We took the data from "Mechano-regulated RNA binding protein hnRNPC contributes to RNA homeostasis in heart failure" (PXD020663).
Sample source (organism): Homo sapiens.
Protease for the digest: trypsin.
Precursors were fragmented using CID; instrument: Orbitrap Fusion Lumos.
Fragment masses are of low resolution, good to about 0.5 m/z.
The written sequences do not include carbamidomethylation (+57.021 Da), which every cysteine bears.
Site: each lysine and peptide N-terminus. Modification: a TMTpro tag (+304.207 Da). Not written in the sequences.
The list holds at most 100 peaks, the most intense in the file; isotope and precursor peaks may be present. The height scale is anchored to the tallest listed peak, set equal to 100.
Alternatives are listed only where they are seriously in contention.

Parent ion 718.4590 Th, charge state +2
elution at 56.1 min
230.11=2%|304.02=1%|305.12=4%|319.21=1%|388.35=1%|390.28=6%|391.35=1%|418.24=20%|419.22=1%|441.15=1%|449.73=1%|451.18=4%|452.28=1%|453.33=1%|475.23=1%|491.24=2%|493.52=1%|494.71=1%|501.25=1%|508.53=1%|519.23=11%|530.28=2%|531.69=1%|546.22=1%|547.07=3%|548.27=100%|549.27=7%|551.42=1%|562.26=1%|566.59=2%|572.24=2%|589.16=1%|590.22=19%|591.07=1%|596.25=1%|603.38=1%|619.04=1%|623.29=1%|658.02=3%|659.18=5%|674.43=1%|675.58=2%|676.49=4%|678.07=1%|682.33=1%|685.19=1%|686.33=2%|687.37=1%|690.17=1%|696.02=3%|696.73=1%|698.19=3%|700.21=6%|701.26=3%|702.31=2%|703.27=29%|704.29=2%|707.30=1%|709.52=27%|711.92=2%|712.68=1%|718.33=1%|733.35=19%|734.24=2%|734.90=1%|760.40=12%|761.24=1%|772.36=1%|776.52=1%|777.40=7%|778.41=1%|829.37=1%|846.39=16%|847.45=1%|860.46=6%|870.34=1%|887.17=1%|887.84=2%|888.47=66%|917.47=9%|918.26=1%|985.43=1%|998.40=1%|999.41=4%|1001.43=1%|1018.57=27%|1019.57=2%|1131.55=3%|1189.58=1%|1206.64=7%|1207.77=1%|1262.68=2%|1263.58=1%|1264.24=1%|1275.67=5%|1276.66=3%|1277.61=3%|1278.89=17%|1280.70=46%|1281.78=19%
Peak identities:
a1 390.28
b1 418.24
b1 isotope 419.22
y1 451.18
y1 isotope 452.28
b2 519.23
y2 or a3 548.27
y3 676.49
p-18(2+) 709.52
b5 760.40
b5 isotope 761.24
b6 888.47
y6 917.47
y7 1018.57
y7 isotope 1019.57
Putative IDs: {"LTGIAQPK": "almost certain, 98%"}
Precursor error: -1.5 ppm
Share of listed intensity explained: 49%
Cleavages seen: 5 of 7
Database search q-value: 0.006
Protein's organism: Homo sapiens
Observed mass: 1434.903 Da
Residues whose order the peaks leave open: G3-A5